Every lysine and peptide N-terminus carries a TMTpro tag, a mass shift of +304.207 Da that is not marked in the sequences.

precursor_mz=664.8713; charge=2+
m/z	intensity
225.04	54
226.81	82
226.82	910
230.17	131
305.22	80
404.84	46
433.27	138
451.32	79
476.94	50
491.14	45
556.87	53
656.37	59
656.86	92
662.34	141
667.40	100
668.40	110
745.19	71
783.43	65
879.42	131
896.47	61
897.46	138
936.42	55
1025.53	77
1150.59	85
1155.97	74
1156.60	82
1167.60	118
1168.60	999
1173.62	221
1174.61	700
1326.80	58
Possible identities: no peptide assigned
Precursor neutral mass: 1327.728 Da

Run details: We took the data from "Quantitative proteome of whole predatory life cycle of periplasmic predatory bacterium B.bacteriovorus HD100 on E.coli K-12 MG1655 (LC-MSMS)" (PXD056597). Sampled organism(s): Bdellovibrio bacteriovorus HD100. Sample conditions: strain: HD100 and K-12 MG1655; material: cell pellet; genotype: wild type; medium: Ca/HEPES buffer. The peptides result from digestion with trypsin. Analysis was carried out on Orbitrap Fusion Lumos.